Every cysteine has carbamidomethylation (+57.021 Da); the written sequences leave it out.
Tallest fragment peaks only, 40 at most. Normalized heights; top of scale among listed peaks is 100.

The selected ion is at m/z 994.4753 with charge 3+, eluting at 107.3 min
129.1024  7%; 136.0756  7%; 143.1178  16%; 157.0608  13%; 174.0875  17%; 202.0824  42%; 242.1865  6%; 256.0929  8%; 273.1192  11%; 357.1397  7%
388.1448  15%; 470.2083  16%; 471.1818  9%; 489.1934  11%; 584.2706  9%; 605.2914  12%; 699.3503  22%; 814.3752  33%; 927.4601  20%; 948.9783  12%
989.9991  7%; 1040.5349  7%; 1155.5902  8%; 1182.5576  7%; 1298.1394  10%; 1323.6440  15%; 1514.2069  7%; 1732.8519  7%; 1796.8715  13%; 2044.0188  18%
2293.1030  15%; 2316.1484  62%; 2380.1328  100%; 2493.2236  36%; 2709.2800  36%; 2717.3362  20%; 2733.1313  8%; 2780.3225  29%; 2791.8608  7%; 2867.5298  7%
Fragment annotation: 470.2083: y3 +CYK | 699.3503: y5 +TK | 814.3752: y6 +D | 927.4601: y7 +I | 1040.5349: y8 +L | 1796.8715: y14 | 2293.1030: y18 | 2380.1328: y19 +S | 2493.2236: y20 +I | 2709.2800: y22 +DT | 2780.3225: y23 +A | 202.0824: b2 +NS | 273.1192: b3 +A | 388.1448: b4 +D | 489.1934: b5 +T | 129.1024: y1-H2O | 2316.1484: y19-CH4SO | 256.0929: b3-NH3 | 471.1818: b5-H2O | 584.2706: b6-H2O | 174.0875: a2 | 136.0756: immonium Y
Leading candidate: NSADTISSYFVGKM[Oxidation]YFNLIDTKCYK
How sure: confident
Close rivals: none
Mods: oxidation on M14 | Molecular formula: C134H201N31O42S2 | Precursor mass error: +1.8 ppm | Share of listed intensity explained: 74% | Cleavages seen: 12 of 24 | Measured neutral mass: 2980.404 Da | Stretches of unproven order: N1-S2, S8-V11, G12-N17, T21-K22, C23-K25

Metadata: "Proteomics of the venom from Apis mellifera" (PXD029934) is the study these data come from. Source species: Apis mellifera. Recorded for this sample: material: crude venom. Protein cleavage by trypsin. MS instrument: Q Exactive HF-X.